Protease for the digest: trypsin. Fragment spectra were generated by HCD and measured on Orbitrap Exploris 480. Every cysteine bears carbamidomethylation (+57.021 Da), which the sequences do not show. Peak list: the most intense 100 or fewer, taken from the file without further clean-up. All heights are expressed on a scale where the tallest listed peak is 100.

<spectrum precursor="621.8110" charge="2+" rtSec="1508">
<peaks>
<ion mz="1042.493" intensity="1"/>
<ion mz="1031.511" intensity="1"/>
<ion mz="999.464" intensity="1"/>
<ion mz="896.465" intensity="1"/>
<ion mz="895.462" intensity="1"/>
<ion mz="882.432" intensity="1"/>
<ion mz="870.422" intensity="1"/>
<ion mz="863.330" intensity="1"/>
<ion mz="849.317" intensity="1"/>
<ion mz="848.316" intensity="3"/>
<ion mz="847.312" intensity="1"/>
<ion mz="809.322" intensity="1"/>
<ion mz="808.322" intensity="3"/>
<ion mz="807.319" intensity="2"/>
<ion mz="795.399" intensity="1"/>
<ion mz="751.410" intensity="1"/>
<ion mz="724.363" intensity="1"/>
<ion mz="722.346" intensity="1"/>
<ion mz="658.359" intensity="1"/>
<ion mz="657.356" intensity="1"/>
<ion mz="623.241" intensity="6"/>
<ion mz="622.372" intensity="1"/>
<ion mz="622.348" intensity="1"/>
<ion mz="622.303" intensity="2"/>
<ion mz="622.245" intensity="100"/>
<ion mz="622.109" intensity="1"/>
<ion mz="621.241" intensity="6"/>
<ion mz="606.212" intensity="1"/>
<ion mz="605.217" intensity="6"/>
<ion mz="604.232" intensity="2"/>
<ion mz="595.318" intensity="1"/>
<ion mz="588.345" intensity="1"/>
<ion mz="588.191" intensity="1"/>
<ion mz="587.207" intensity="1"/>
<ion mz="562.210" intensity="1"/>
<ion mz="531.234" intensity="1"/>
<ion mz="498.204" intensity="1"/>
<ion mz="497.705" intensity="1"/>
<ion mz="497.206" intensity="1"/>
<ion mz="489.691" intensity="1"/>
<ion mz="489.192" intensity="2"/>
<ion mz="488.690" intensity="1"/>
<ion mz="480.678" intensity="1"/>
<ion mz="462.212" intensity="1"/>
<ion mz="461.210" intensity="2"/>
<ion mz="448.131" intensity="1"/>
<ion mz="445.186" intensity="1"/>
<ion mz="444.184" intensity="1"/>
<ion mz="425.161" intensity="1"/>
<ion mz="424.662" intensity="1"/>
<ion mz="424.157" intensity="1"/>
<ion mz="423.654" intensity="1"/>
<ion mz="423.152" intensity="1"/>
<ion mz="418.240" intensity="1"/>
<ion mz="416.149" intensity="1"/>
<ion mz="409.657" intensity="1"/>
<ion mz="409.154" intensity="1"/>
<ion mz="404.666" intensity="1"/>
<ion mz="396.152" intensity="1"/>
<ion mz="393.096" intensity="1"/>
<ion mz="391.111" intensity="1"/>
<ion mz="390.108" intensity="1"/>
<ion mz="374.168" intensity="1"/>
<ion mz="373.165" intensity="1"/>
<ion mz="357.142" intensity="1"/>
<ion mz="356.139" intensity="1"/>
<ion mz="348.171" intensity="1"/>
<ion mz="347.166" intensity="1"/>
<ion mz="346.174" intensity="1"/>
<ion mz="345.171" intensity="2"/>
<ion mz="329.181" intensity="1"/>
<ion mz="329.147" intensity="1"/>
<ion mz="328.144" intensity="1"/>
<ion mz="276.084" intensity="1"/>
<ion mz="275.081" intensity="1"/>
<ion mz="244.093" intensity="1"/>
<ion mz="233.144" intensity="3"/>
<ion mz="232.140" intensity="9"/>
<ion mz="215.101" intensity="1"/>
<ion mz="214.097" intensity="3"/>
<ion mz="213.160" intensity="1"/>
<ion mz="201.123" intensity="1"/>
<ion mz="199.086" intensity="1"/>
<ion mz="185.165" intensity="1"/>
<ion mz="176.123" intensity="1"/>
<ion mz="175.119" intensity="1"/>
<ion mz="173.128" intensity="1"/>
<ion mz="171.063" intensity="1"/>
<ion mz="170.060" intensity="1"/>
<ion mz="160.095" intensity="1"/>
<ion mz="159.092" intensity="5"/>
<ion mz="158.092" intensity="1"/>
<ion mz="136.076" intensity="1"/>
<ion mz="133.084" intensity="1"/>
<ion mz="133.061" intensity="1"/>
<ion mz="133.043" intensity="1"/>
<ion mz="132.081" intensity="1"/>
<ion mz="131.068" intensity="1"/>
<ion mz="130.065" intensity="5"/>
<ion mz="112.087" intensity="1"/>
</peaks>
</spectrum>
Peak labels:
y1+ 175.119
y4+ 418.240
y6+ 588.345
y7+ 751.410
y9+ 895.462
y10+ 1042.493
b2+ 201.123
y1-NH3+ 158.092
a2+ 173.128
immonium R-NH3 112.087
immonium Y 136.076
y1+ isotope 176.123
y9+ isotope 896.465
Possible identities:
1. VTM[Oxidation]GSYGIGVSR | 0.90
PTMs: oxidation on M3 | Molecular formula: C52H87N15O18S | Calculated mass: 1241.6074 Da | Precursor mass error: +0.0 ppm | Species: Streptomyces albidoflavus | Observed mass: 1241.607 Da | Order taken from the database: V1-T2, G4-S5, G7-I8, G9-S11